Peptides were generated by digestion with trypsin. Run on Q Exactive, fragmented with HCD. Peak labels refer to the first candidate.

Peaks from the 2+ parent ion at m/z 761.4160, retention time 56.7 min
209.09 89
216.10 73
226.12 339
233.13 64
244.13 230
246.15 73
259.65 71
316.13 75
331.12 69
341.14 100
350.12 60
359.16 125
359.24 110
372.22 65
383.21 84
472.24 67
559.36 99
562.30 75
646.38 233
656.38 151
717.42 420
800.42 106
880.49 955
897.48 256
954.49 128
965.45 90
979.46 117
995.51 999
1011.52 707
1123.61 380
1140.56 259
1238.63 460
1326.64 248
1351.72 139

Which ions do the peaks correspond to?
y2 +AR: 246.15
y3 +L: 359.24
y5 +SL: 559.36
y6 +S: 646.38
y7 +A: 717.42
y8 +Y: 880.49
y9 +D: 995.51
y10 +K: 1123.61
y10^2: 562.30
y11 +D: 1238.63
y12 +I: 1351.72
DK internal: 244.13
DKD internal: 359.16
IDKD internal: 472.24

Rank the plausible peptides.
AVIDKDYASSLLAR
Reliability: 99%

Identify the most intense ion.
m/z 995.51 is assigned as y9, that is, the last 9 residues (DYASSLLAR), charge 1+.

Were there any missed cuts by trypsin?
Number missed: 1, directly after K5.